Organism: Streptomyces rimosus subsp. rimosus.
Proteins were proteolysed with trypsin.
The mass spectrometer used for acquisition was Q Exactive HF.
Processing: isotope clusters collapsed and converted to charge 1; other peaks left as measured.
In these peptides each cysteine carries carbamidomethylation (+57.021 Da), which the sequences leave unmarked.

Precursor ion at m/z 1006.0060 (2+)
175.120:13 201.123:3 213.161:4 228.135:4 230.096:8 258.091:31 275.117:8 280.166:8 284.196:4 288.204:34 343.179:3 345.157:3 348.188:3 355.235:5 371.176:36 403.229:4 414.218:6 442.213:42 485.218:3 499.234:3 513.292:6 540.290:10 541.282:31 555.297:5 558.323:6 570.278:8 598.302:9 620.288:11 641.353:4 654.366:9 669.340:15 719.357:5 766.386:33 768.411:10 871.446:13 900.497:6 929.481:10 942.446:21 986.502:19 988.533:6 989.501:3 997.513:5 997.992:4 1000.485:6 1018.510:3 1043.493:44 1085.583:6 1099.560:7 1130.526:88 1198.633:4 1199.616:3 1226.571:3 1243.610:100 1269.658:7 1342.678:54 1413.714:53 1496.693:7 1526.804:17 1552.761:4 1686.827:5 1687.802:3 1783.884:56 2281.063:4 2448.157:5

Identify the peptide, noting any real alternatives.
1. AGVPCLAVLSGGYPEHDLR (secure, 99%)

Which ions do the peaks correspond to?
175.120 (y1); 288.204 (y2); 403.229 (y3); 540.290 (y4); 766.386 (y6); 1043.493 (y9); 1130.526 (y10); 1243.610 (y11); 1413.714 (y13); 1526.804 (y14); 1686.827 (y15); 1783.884 (y16); 228.135 (b3); 485.218 (b5); 598.302 (b6); 669.340 (b7); 768.411 (b8); 1342.678 (b14); 201.123 (LS internal); 213.161 (VL internal); 230.096 (PC-28 internal); 258.091 (PC internal); 284.196 (LAV internal); 345.157 (CLA internal); 371.176 (PCL internal); 442.213 (PCLA internal); 541.282 (PCLAV internal); 654.366 (PCLAVL internal)

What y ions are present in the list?
y1, y2, y3, y4, y6, y9, y10, y11, y13, y14, y15 and y16.